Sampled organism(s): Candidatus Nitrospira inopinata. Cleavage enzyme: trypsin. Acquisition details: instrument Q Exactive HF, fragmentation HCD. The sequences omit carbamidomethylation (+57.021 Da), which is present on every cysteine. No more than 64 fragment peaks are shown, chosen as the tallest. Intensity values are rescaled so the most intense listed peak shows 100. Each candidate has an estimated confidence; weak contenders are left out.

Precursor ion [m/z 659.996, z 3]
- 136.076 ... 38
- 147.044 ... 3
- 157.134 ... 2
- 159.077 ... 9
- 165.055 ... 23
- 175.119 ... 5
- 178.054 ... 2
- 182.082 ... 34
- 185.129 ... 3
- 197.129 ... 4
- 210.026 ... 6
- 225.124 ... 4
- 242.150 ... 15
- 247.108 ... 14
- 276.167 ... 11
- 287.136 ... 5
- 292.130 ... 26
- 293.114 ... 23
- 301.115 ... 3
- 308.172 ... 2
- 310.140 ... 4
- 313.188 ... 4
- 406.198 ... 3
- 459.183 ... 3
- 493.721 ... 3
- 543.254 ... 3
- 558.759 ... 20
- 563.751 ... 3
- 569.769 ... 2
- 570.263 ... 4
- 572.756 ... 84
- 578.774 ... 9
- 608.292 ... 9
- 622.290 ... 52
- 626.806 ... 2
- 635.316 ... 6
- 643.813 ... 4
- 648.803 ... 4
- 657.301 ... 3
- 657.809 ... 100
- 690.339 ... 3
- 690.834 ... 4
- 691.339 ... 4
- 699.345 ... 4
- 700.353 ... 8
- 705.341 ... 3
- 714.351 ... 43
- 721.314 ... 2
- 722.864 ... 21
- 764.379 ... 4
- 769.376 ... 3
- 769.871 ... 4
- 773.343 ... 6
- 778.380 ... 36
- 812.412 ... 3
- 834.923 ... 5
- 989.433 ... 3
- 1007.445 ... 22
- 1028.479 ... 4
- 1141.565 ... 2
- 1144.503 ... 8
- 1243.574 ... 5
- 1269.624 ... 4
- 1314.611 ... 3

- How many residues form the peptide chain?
  Residues: 18.

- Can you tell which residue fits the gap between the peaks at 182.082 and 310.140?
  Measured gap 128.058 versus residue mass 128.059: a match to glutamine (Q).

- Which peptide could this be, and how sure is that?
  SAQGDKADSFHVALQLQY - firm

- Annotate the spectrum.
  136.076 imm. Y
157.134 AL-CO internal
159.077 b2
182.082 y1
185.129 AL internal
242.150 LQ internal
287.136 b3
292.130 y2-H2O
293.114 y2-NH3
301.115 QGD internal
308.172 HVA internal
310.140 y2
313.188 ALQ internal
406.198 y3-NH3
459.183 b5
563.751 b11-H2O^2
572.756 b11^2
622.290 b12^2
648.803 b13-H2O^2
657.809 b13^2
705.341 b14-H2O^2
714.351 b14^2
769.376 b15-H2O^2
769.871 b15-NH3^2
773.343 b8
778.380 b15^2
834.923 b16^2
989.433 b10-H2O
1007.445 b10
1144.503 b11
1243.574 b12
1314.611 b13

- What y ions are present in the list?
  y1 and y2.

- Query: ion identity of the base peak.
  What appears at m/z 657.809 is b13^2, namely the first 13 residues (SAQGDKADSFHVA), charge 2+.

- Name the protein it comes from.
  Short chain amide porin (NITINOP_2921, A0A0S4KUZ2), residues 418 to 435.